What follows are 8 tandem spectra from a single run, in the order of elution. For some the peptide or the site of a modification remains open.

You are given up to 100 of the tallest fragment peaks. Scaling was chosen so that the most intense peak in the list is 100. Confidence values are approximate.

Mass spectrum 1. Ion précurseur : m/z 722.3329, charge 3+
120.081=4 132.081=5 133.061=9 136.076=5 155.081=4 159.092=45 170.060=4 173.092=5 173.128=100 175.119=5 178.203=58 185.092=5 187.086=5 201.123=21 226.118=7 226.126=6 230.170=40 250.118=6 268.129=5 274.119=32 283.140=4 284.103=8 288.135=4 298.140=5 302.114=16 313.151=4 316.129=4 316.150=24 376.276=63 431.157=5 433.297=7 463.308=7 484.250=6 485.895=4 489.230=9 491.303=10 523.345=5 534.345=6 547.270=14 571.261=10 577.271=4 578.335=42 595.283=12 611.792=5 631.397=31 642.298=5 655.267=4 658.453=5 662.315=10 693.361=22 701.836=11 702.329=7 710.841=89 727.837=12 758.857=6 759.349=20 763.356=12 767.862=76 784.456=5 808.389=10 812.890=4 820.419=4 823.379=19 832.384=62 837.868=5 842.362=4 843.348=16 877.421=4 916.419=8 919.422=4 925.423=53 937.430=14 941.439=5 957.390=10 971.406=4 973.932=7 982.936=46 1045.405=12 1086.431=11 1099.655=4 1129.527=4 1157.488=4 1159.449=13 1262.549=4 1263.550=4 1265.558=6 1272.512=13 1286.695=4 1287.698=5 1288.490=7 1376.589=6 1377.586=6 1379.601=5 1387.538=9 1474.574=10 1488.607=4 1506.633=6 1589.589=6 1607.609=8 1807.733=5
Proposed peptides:
1. SLDWENPTEREDDSDK[+229.1629] (0.99)
Theoretical neutral mass: 2163.9759 Da
Bonds covered: 14 of 15
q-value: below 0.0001
Protein match: Glycogen debranching enzyme (Agl, F8VPN4)
Position in protein: 64-79
Residues the ladder does not order: S1-L2
Ion assignments:
159.092: immonium W
173.128: a2
201.123: b2
230.170: cleaved tag
274.119: int DW-CO
288.135: int WE-CO
298.140: b3-H2O
302.114: int DW
313.151: int NPT
316.129: int WE
316.150: b3
376.276: y1
431.157: int DWE
484.250: int PTER
491.303: y2
547.270: y7++
578.335: y3
611.792: y8++
662.315: y9++
693.361: y4
701.836: y10-H2O++
702.329: y10-NH3++
710.841: y10++
758.857: y11-H2O++
759.349: y11-NH3++
767.862: y11++
808.389: y5
823.379: y12-H2O++
832.384: y12++
842.362: b7
916.419: y13-H2O++
919.422: y6-H2O
925.423: y13++
937.430: y6
973.932: y14-H2O++
982.936: y14++

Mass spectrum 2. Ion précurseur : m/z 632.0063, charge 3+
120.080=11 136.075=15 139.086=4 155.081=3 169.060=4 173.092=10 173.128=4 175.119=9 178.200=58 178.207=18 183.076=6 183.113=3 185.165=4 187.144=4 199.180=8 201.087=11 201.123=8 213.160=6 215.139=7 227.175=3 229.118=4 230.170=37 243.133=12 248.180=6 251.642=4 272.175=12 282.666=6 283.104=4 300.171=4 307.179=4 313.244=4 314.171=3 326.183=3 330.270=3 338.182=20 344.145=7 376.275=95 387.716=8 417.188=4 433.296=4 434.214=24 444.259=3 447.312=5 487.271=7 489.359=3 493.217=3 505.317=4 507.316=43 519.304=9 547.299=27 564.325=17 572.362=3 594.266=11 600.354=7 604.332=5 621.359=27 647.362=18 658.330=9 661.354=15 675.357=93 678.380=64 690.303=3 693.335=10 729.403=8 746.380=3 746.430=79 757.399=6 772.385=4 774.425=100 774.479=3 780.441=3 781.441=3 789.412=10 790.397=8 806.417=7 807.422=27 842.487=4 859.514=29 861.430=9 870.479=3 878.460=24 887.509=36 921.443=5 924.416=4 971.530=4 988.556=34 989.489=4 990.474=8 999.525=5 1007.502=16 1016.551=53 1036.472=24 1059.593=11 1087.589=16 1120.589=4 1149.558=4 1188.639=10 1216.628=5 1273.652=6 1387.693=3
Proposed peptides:
1. RYNLQVLEAEGNMK[+229.1629] (0.99)
Theoretical neutral mass: 1892.9981 Da
Bonds covered: 11 of 13
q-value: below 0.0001
Protein match: FAD synthase (Flad1, Q8R123)
Position in protein: 360-373
Residues the ladder does not order: R1-N3
Ion assignments:
136.075: immonium Y
173.092: int EA-CO
183.076: int EA-H2O
185.165: int VL-CO
201.087: int EA
213.160: int VL
215.139: int LE-CO
230.170: cleaved tag
243.133: int LE
314.171: int LEA
338.182: b5++
376.275: y1
387.716: b6++
417.188: b3-NH3
434.214: b3
444.259: b7++
507.316: y2
519.304: a4
547.299: b4
604.332: y3-NH3
621.359: y3
647.362: a5
658.330: b5-NH3
661.354: y4-NH3
675.357: b5
678.380: y4
746.430: a6
757.399: b6-NH3
774.425: b6
789.412: y5-H2O
790.397: y5-NH3
807.422: y5
859.514: a7
861.430: y6-NH3
870.479: b7-NH3
878.460: y6
887.509: b7
988.556: a8
989.489: y7-H2O
990.474: y7-NH3
999.525: b8-NH3
1007.502: y7
1016.551: b8
1059.593: a9
1087.589: b9
1120.589: y8
1188.639: a10
1216.628: b10
1273.652: b11
1387.693: b12

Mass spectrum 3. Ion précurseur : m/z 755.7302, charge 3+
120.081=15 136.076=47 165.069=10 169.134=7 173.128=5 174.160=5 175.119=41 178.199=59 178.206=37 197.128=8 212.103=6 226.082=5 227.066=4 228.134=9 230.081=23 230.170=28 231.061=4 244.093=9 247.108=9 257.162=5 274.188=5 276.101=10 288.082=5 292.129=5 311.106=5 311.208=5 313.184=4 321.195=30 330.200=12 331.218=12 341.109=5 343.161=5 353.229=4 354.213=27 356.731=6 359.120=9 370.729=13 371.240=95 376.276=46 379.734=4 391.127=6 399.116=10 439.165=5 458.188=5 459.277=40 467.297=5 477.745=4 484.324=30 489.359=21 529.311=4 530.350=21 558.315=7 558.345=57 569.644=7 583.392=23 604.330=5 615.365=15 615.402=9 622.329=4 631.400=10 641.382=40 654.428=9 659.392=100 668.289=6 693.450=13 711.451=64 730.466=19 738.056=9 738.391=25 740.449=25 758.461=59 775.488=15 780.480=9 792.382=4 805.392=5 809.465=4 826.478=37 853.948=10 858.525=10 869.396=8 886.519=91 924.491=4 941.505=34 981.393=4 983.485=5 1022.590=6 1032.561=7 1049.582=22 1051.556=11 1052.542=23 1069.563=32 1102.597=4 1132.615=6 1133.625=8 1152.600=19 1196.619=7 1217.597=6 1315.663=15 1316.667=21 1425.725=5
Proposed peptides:
1. [+229.1629]-TQVTVQYM[+15.9949]QDN[+0.9840]GAVIPVR (0.99)
Theoretical neutral mass: 2264.1674 Da
Bonds covered: 17 of 17
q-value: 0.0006
Protein match: S-adenosylmethionine synthase isoform type-1 (Mat1a, Q91X83)
Position in protein: 183-200
Residues the ladder does not order: none
Ion assignments:
136.076: immonium Y
169.134: int PV-CO
175.119: y1
197.128: int PV
228.134: int QV
230.170: cleaved tag
231.061: int DN[+0.9840]
244.093: int QD
257.162: y2-NH3
274.188: y2
276.101: int M[+15.9949]Q
288.082: int DN[+0.9840]G
292.129: int QY
311.106: int YM[+15.9949]
331.218: b1
343.161: int N[+0.9840]GAV
353.229: y3-H2O
354.213: y3-NH3
359.120: int QDN[+0.9840]
371.240: y3
391.127: int M[+15.9949]QD
439.165: int QYM[+15.9949]
459.277: b2
467.297: y4-NH3
484.324: y4
530.350: a3
558.345: b3
583.392: y5
631.400: a4
641.382: b4-H2O
654.428: y6
659.392: b4
711.451: y7
730.466: a5
740.449: b5-H2O
758.461: b5
826.478: y8
858.525: a6
886.519: b6
941.505: y9
1032.561: b7-NH3
1049.582: b7
1051.556: y10-H2O
1052.542: y10-NH3
1069.563: y10
1132.615: b8-CH4SO
1133.625: b8-CH4SO isotope
1152.600: y11-CH4SO
1196.619: b8
1315.663: y12-CH4SO
1316.667: y12-CH4SO isotope

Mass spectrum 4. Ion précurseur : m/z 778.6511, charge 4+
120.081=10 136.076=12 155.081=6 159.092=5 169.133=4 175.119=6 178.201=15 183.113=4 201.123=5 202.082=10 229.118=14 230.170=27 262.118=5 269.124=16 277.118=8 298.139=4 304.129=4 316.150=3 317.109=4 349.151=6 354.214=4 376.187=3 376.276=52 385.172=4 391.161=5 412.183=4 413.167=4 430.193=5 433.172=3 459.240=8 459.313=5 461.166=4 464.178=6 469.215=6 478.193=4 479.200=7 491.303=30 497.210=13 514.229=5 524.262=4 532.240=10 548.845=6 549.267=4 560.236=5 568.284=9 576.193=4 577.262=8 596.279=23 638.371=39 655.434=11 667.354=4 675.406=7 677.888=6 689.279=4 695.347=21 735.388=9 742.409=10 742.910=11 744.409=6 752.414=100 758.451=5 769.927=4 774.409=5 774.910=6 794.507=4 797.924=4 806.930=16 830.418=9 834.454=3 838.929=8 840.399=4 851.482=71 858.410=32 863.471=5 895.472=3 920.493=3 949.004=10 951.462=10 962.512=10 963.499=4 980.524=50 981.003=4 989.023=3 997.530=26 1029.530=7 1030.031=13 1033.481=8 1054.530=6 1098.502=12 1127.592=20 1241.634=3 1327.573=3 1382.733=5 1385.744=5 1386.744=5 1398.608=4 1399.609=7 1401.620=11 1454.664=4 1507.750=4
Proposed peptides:
1. SNASHVVYPVPGNLEEEEWVRPVM[+15.9949]K[+229.1629] (0.85)
Theoretical neutral mass: 3110.5698 Da
Bonds covered: 11 of 24
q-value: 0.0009
Protein match: SWI/SNF complex subunit SMARCC2 (Smarcc2, Q6PDG5)
Position in protein: 172-196
Residues the ladder does not order: S1-N2, A3-H5, P9-V10, G12-N13, E16-M24
Ion assignments:
136.076: immonium Y
159.092: immonium W
202.082: b2
230.170: cleaved tag
269.124: int PGN
376.276: y1
459.313: y2-CH4SO
469.215: a5
479.200: b5-H2O
497.210: b5
568.284: a6
596.279: b6
655.434: y4-CH4SO
667.354: a7
695.347: b7
742.409: y10-CH4SO++
742.910: y10-CH4SO++ isotope
774.409: y10++
774.910: y10++ isotope
806.930: y11-CH4SO++
830.418: y11-NH3++
838.929: y11++
840.399: b8-H2O
858.410: b8
863.471: y12-CH4SO++
895.472: y12++
949.004: y14-CH4SO++
981.003: y14++
997.530: y15-CH4SO++
1029.530: y15++
1030.031: y15++ isotope
1054.530: b10
1127.592: y17++

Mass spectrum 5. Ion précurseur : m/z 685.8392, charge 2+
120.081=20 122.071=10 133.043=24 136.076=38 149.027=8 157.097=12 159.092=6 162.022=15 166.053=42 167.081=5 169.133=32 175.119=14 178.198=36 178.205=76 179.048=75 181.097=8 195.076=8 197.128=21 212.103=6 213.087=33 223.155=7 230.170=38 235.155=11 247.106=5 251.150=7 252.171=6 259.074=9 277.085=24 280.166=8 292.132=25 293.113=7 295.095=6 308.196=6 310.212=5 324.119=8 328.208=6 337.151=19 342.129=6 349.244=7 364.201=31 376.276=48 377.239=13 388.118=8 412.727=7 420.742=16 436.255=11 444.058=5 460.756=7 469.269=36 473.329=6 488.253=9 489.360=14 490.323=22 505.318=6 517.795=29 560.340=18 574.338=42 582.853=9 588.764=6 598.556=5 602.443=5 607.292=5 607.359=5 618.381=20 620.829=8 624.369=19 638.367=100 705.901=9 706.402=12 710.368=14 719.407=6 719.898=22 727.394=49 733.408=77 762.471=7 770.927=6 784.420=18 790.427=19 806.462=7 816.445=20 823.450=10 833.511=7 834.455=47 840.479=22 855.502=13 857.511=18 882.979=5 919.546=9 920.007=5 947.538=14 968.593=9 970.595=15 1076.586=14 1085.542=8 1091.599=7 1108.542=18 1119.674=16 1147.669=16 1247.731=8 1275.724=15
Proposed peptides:
1. [+229.1629]-FLQDTIEEM[+15.9949] (0.99)
Theoretical neutral mass: 1369.6638 Da
Bonds covered: 8 of 8
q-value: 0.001
Protein match: Mitochondrial proton/calcium exchanger protein (Letm1, Q9Z2I0)
Position in protein: 262-270
Residues the ladder does not order: none
Ion assignments:
120.081: immonium F
166.053: y1
230.170: cleaved tag
277.085: y2-H2O
295.095: y2
349.244: a1
377.239: b1
490.323: b2
618.381: b3
733.408: b4
806.462: a5
816.445: b5-H2O
834.455: b5
919.546: a6
947.538: b6
1076.586: b7

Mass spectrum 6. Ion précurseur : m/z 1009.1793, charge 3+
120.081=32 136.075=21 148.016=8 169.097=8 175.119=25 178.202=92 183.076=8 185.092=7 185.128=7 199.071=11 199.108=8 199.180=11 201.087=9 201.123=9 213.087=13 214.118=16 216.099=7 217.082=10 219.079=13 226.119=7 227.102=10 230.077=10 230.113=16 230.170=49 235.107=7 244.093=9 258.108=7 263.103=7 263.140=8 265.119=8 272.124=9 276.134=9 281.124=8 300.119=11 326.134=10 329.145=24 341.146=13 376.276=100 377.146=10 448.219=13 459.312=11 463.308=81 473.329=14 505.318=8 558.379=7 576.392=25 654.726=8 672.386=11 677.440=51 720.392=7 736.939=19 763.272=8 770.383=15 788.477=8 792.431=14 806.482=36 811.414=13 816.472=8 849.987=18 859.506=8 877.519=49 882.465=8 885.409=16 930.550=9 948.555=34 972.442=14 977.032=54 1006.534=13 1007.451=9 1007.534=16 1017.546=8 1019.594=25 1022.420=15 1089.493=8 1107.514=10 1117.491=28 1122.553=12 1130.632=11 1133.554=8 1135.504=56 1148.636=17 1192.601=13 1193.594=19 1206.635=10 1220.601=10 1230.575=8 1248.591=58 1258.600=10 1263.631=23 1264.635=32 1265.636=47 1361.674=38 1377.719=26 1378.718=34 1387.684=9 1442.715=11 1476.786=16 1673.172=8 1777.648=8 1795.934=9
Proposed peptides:
1. LLQDYHDSYLLSETQAEAAAETLSK[+229.1629] (0.99)
Theoretical neutral mass: 3024.5131 Da
Bonds covered: 15 of 24
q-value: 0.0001
Protein match: Glutaminase liver isoform, mitochondrial (Gls2, Q571F8)
Position in protein: 571-595
Residues the ladder does not order: L1-H6, S12-A16
Ion assignments:
136.075: immonium Y
199.180: a2
214.118: int AAA
230.170: cleaved tag
272.124: int AEA
329.145: int QAE
376.276: y1
463.308: y2
558.379: y3-H2O
576.392: y3
677.440: y4
770.383: b6
788.477: y5-H2O
806.482: y5
859.506: y6-H2O
877.519: y6
885.409: b7
930.550: y7-H2O
948.555: y7
972.442: b8
1019.594: y8
1107.514: a9
1117.491: b9-H2O
1130.632: y9-H2O
1135.504: b9
1148.636: y9
1220.601: a10
1230.575: b10-H2O
1248.591: b10
1361.674: b11

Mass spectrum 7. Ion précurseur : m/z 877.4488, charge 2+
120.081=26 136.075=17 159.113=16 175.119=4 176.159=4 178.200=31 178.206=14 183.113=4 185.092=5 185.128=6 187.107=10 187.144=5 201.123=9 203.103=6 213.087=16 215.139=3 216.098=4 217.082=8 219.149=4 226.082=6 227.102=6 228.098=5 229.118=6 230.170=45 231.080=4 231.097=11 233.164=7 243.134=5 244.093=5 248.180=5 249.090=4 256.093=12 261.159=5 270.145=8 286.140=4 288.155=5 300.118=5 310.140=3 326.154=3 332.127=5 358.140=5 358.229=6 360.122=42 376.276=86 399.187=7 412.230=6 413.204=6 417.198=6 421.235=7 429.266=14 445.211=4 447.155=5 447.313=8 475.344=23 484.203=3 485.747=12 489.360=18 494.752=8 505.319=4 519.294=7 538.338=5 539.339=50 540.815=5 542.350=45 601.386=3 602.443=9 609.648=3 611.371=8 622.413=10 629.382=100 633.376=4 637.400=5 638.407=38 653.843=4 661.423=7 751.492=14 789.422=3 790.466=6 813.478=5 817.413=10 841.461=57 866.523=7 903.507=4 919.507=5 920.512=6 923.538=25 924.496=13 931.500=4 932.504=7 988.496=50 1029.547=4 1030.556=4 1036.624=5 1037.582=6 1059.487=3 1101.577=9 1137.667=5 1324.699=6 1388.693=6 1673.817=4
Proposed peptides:
1. [+229.1629]-QALSPDM[+15.9949]LATDLAY (0.99)
Theoretical neutral mass: 1752.8807 Da
Bonds covered: 8 of 13
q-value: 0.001
Protein match: Argininosuccinate lyase (Asl, Q91YI0)
Position in protein: 362-375
Residues the ladder does not order: P5-D6, A9-D11, L12-Y14
Ion assignments:
136.075: immonium Y
230.170: cleaved tag
300.118: int SPD
358.229: b1
360.122: int PDM[+15.9949]
413.204: int LSPD
429.266: b2
447.155: int SPDM[+15.9949]
542.350: b3
601.386: a4
611.371: b4-H2O
629.382: b4
841.461: b6
924.496: b7-CH4SO
988.496: b7
1037.582: b8-CH4SO
1101.577: b8
1324.699: b11-CH4SO
1388.693: b11

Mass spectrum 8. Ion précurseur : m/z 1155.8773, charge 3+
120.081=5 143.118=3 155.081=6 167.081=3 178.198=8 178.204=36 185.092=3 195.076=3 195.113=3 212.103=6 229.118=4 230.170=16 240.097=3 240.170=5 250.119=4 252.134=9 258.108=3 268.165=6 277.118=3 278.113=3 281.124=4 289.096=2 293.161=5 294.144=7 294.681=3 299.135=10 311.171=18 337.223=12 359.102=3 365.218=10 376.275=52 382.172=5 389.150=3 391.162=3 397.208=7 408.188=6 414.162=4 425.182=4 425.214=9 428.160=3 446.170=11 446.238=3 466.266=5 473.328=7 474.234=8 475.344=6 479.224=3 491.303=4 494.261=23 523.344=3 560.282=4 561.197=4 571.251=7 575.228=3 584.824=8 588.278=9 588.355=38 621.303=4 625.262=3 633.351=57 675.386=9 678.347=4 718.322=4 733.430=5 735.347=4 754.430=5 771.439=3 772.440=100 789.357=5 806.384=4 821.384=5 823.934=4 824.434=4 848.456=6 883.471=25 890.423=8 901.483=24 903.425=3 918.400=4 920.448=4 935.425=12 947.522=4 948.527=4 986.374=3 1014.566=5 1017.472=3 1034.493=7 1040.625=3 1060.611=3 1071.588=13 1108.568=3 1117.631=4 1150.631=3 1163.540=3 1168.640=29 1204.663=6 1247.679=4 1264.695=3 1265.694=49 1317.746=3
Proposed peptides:
1. NPVNYFAEVEQM[+15.9949]AFDPSNMPPGIEPSPDK[+229.1629] (0.65)
2. NPVNYFAEVEQMAFDPSNM[+15.9949]PPGIEPSPDK[+229.1629] (0.30)
Protein match: Catalase (Cat, P24270)
Position in protein: 321-349
Ion assignments (top candidate):
120.081: immonium F
155.081: int PG
167.081: int PS-H2O
185.092: int PS
195.076: b2-NH3
195.113: int PP
212.103: b2
229.118: int EV
230.170: cleaved tag
240.097: int EQ-H2O
250.119: int NY-CO
252.134: int PPG
258.108: int EQ
268.165: int PGI
278.113: int NY
281.124: int PSN-H2O
293.161: b3-H2O
294.144: b3-NH3
294.681: y3++
299.135: int PSN
311.171: b3
365.218: int PPGI
376.275: y1
397.208: int PGIE
408.188: b4-NH3
414.162: int DPSN
425.182: int NYF
425.214: b4
474.234: int PVNY
491.303: y2
494.261: int PPGIE
560.282: a5
571.251: b5-NH3
584.824: y9++
588.278: b5
588.355: y3
621.303: int PVNYF
633.351: y10++
675.386: y4
718.322: b6-NH3
735.347: b6
754.430: y5-H2O
772.440: y5
789.357: b7-NH3
806.384: b7
883.471: y6-H2O
901.483: y6
918.400: b8-NH3
935.425: b8
1014.566: y7
1017.472: b9-NH3
1034.493: b9
1071.588: y8
1150.631: y9-H2O
1163.540: b10
1168.640: y9
1247.679: y10-H2O
1265.694: y10

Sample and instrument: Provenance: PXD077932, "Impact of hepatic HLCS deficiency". Species sampled: Mus musculus. Conditions of this sample: run type: fraction series; material: liver; genotype: Hlcs floxed; time: 24 h fasted; tmt mix: eGFP-injected control and iCre-injected Hlcs liver knockout; fraction: 17. The enzyme used for digestion was trypsin. Instrument: Orbitrap Fusion Lumos; fragmentation: HCD.